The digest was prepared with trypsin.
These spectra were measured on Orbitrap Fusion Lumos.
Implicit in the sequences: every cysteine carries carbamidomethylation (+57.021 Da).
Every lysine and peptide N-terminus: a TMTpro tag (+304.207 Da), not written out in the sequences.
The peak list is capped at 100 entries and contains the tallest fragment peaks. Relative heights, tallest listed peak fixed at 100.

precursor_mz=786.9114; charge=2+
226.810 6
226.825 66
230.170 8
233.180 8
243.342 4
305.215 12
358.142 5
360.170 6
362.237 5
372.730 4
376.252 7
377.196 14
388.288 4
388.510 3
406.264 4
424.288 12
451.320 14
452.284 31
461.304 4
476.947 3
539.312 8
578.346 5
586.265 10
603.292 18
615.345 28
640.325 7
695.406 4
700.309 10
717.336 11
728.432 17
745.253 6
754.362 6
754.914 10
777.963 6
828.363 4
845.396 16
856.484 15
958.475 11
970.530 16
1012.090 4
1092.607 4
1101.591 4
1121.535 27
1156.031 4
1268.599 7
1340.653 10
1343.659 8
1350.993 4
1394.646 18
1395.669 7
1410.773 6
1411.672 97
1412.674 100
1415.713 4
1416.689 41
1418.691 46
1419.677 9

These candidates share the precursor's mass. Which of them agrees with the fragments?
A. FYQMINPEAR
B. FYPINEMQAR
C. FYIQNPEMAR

C, peptide FYIQNPEMAR.

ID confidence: almost certain
Peak labels:
377.20	y3
603.29	y5
717.34	y6
845.40	y7
958.48	y8
1121.54	y9
452.28	b1
615.35	b2
728.43	b3
856.48	b4
970.53	b5
360.17	y3-NH3
586.27	y5-NH3
700.31	y6-NH3
828.36	y7-NH3
424.29	a1
358.14	int. PEM
305.22	whole tag